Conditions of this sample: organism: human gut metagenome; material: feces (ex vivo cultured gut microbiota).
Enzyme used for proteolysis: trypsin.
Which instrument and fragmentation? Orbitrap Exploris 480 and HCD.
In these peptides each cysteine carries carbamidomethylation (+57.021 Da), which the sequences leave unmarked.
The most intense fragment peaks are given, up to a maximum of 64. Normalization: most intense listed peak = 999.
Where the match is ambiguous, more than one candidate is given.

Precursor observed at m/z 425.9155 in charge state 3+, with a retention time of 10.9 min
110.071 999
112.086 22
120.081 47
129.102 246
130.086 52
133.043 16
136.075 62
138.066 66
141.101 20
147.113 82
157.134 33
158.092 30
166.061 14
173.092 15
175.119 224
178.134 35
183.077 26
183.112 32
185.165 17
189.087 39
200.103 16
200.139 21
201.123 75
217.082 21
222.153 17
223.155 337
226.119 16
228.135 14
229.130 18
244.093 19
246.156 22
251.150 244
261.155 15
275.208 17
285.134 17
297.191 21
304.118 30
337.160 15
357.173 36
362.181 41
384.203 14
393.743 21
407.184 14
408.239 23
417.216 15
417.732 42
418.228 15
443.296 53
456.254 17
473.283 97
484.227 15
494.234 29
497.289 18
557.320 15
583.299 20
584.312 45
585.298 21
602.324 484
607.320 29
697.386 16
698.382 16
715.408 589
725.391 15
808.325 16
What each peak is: [(147.113, "y_1+ +K"), (275.208, "y_2+ +K"), (443.296, "y_4+ +PA"), (222.153, "y_4++"), (200.103, "b_2+ +AQ"), (337.160, "b_3+ +H"), (484.227, "b_4+ +F"), (583.299, "b_5+ +V"), (129.102, "y_1-H2O+"), (130.086, "y_1-NH3+"), (183.077, "b_2-NH3+"), (297.191, "internal-PAK"), (384.203, "internal-HFV"), (497.289, "internal-HFVI"), (110.071, "H immonium"), (120.081, "F immonium")]
Peptide call: AQHFVIHPAKK
Posterior probability: 99%
Runners-up: -
Mods: none | Chemical formula: C60H94N18O13 | Theoretical neutral mass: 1274.7248 Da | Error: -0.1 ppm | Cleavages seen: 7 of 10 | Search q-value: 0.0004 | Residues whose order the peaks leave open: A1-Q2, I6-H7, P8-A9
Further peaks fit a co-eluting peptide: HLENLAR, 2+, precursor 426.74. Ions: y_1+ 175.119, y_2+ 246.156, b_2+ 251.150, y_4+ 473.283, b_4+ 494.234, y_5+ 602.324, b_5+ 607.320, y_6+ 715.408